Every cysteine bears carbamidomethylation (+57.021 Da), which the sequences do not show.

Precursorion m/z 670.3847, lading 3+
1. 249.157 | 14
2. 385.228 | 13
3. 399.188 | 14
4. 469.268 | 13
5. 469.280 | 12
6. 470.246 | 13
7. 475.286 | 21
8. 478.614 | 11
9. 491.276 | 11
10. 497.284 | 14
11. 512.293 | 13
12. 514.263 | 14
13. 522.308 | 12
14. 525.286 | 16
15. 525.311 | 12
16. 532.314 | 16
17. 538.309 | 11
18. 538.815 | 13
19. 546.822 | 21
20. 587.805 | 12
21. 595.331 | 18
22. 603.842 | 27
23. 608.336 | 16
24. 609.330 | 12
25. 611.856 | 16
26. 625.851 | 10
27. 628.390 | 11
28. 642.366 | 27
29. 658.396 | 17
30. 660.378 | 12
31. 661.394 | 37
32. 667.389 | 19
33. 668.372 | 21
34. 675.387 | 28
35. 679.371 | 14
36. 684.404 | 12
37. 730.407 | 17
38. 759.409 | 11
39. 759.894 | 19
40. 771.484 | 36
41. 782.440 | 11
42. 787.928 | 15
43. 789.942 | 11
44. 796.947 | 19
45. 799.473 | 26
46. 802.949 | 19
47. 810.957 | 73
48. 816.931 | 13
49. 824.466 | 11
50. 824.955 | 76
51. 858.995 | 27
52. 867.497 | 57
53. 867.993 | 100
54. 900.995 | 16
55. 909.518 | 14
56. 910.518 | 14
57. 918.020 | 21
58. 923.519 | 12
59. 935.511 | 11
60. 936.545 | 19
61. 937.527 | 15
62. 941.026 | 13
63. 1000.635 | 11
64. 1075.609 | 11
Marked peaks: y_5 at 475.29, y_6 at 532.31, y_7 at 660.38, b_7 at 799.47, b_8 at 936.55, b_9²⁺ at 546.82, b_11²⁺ at 625.85, b_12²⁺ at 675.39, b_16²⁺ at 824.96, y_7-H2O at 642.37, y_16-H2O²⁺ at 796.95, b_6-H2O at 668.37, b_7-NH3 at 782.44, b_9-NH3 at 1075.61, b_9-NH3²⁺ at 538.31, b_13-H2O²⁺ at 730.41, b_14-NH3²⁺ at 759.41, b_15-NH3²⁺ at 787.93, b_18-NH3²⁺ at 923.52, a_7 at 771.48, b_9-NH3²⁺ 13C at 538.82
Plausible peptides:
* IRESVTIHRGTVQGGGLTK, 90%
PTMs: none
Molecular formula: C85H149N29O27
Cleavages seen: 8 of 18
Precursor neutral mass: 2008.132 Da
Order not fixed by the main ion series: I1-I7, G10-T11, L17-K19

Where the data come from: The peptides result from digestion with trypsin.